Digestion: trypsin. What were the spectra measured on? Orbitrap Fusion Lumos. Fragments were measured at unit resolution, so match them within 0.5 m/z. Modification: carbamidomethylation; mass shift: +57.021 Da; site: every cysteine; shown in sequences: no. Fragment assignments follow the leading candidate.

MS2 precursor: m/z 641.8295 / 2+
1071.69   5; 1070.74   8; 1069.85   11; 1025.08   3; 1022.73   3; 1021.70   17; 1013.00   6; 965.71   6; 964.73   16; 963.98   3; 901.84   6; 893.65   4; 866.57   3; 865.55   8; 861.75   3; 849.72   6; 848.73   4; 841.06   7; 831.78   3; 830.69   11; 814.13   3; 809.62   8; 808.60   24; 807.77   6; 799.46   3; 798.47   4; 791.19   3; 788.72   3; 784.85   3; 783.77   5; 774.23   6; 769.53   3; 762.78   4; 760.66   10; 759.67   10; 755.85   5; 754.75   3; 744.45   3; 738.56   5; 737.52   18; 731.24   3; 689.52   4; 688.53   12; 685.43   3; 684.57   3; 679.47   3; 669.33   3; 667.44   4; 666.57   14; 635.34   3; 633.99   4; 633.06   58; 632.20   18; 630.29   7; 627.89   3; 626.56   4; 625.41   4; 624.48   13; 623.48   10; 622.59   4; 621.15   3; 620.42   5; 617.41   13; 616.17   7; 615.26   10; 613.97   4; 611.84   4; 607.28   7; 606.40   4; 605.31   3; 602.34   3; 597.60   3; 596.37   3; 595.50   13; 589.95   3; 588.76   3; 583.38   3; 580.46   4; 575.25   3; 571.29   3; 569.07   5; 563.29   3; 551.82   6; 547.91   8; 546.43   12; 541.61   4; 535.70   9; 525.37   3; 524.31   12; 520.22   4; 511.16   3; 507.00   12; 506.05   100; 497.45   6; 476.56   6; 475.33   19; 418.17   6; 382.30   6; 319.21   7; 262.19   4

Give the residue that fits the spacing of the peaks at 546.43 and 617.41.
Observed 70.98, residue mass 71.04, matched to alanine (A).

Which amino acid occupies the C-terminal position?
Arginine, symbol R.

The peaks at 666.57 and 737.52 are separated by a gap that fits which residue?
A residue mass of 71.04, that of alanine (A), matches the observed gap of 70.95.

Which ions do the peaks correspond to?
262.19 y2 +SR, 319.21 y3 +G, 475.33 y5 +GV, 546.43 y6 +A, 617.41 y7 +A, 688.53 y8 +A, 759.67 y9 +A, 830.69 y10 +A, 382.30 b5, 524.31 b7 +AA, 595.50 b8 +A, 666.57 b9 +A, 737.52 b10 +A, 808.60 b11 +A, 865.55 b12 +G, 964.73 b13 +V, 1021.70 b14 +G, 633.06 precursor-H2O^2, 525.37 b7 M+1, 596.37 b8 M+1, 667.44 b9 M+1, 689.52 y8 M+1, 738.56 b10 M+1, 809.62 b11 M+1, 831.78 y10 M+1, 866.57 b12 M+1, 965.71 b13 M+1, 1022.73 b14 M+1

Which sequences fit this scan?
1) (pyro)-QGAAAAAAAAAGVGSR (confidence 0.99)

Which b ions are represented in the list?
b5, b7, b8, b9, b10, b11, b12, b13 and b14.